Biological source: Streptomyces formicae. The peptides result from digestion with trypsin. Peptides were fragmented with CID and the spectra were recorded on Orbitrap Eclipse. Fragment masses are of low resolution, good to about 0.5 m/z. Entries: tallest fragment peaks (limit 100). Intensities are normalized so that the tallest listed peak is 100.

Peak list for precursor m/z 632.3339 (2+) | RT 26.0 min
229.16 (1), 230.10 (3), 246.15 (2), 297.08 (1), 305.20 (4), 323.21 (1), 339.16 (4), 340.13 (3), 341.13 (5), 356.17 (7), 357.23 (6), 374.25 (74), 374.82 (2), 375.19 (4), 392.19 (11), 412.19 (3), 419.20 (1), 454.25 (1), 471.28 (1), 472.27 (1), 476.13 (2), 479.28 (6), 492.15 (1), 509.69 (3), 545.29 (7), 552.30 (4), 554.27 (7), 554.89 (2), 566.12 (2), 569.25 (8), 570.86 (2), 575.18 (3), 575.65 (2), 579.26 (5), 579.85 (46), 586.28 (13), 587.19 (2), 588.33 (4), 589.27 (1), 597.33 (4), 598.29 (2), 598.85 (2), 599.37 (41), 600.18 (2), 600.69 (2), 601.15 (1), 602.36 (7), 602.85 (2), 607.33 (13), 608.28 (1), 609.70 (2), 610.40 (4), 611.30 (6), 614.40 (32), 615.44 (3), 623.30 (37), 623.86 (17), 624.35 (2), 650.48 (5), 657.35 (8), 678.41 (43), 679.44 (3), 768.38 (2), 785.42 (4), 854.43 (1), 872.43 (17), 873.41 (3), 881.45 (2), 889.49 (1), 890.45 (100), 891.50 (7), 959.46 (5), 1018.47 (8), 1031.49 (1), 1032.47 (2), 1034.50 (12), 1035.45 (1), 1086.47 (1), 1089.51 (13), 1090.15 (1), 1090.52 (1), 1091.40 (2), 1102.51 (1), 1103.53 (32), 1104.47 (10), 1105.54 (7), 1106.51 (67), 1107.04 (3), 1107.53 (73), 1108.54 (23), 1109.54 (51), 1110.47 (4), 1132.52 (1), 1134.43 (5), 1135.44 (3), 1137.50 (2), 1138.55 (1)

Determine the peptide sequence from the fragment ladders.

Precursor (2+) at m/z 632.3339: neutral mass 1262.653 Da.

y ions in order from the C-terminus, measured from water plus a proton (19.018):
y? 374.25: +355.23 = an open gap
y? 586.28: +212.03 = maybe D + P, or L/I + V; order not shown
y? 657.35: +71.07 = A
y? 785.42: +128.07 = Q
y? 872.43: +87.01 = S
Subtracting the last y ion from MH+: 391.23 = S with the terminal +304.21

With a proton (1.007) as the starting point, the b ladder from the N-terminus reads:
b1 392.19: +391.18 = S with the terminal +304.21
b2 479.28: +87.09 = S
b3 607.33: +128.05 = Q
b4 678.41: +71.08 = A
b6 890.45: +212.04 = maybe D + P, or L/I + V; order not shown
b7 1018.47: +128.02 = Q
b8 1089.51: +71.04 = A
Difference between MH+ less water and the last b ion: 156.14 = R

So far the sequence reads [TMTpro]-SSQA[212.04 Da]QAR, with masses in place of the unread parts.

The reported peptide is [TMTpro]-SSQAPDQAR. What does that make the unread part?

PD weighs 212.080, for the gap of 212.04.
Its calculated mass is 1262.654 Da, and the precursor gives 1262.653.

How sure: 99%
Labelled peaks:
ion	m/z
b6	890.45
y3	374.25
b4	678.41
precursor-H2O++	623.30
y8	872.43
y5	586.28
b8	1089.51
b3	607.33
b1	392.19
y5-NH3	569.25
b7	1018.47
y6	657.35
b6 iso1	891.50
y3-H2O	356.17
b2	479.28
a3	579.26
y7	785.42
b4 iso1	679.44
y5 iso1	587.19
b3 iso1	608.28